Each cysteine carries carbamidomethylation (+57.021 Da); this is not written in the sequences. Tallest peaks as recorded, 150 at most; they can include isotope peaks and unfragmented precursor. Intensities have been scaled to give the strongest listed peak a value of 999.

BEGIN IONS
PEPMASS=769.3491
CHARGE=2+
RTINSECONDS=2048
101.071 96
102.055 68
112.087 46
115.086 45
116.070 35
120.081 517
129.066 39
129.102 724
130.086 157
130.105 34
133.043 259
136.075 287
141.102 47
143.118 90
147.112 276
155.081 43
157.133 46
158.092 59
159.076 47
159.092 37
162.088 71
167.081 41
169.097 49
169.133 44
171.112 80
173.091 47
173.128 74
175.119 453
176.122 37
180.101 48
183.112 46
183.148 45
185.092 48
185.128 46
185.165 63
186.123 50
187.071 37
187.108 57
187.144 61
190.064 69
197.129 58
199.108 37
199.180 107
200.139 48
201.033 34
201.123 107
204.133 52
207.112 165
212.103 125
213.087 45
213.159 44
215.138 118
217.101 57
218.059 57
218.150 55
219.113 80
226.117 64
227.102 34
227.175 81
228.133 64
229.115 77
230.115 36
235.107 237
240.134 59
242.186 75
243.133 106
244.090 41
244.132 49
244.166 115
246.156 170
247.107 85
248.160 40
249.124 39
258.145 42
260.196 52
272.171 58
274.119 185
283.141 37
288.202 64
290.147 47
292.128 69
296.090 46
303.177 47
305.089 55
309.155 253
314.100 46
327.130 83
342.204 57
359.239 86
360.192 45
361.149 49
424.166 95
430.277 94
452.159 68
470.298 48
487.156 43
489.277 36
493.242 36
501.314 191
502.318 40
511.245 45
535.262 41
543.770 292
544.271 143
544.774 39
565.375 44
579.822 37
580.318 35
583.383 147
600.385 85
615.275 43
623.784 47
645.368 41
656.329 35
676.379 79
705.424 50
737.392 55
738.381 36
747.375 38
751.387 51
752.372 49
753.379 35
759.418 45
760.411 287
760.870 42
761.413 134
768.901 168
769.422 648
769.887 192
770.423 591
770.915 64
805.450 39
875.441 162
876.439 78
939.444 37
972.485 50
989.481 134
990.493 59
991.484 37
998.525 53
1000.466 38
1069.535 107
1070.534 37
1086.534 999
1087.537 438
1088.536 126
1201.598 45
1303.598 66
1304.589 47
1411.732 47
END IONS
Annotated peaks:
112.087 → Imm-R-NH3
120.081 → Imm-F
133.043 → Imm-C(cam)
143.118 → int(VA-CO)
157.133 → int(AI-CO)
158.092 → y1-NH3
171.112 → int(VA)
175.119 → y1
176.122 → y1 isotope
185.128 → int(AI)
190.064 → int(GC-CO)
207.112 → a2
212.103 → int(PN)
218.059 → int(GC)
235.107 → b2
246.156 → y2
274.119 → b3-H2O
292.128 → b3
305.089 → int(SGC)
327.130 → int(PND)
359.239 → y3
424.166 → a4
430.277 → y4
452.159 → b4
487.156 → int(CPND)
501.314 → y5
502.318 → y5 isotope
535.262 → y10-NH3^2+
543.770 → y10^2+
544.271 → y10^2+ isotope
544.774 → y10^2+ 2nd isotope
600.385 → y6
615.275 → y11-NH3^2+
623.784 → y11^2+
760.411 → y7
761.413 → y7 isotope
875.441 → y8
876.439 → y8 isotope
989.481 → y9
990.493 → y9 isotope
1086.534 → y10
1087.537 → y10 isotope
1088.536 → y10 2nd isotope
Leading candidate: FSGCPNDCVAAIAR
Match confidence: 0.99
Mods: only the fixed ones; Molecular formula: C63H100N20O21S2; Monoisotopic mass: 1536.6813 Da; Bond coverage: 12 of 13; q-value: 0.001; Measured neutral mass: 1536.684 Da; Order taken from the database: F1-S2

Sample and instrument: Sample details: organism: Homo sapiens; material: dental calculus; extract: EDTA demineralization, FASP tryptic digest. Protease: trypsin. Acquired on Q Exactive HF.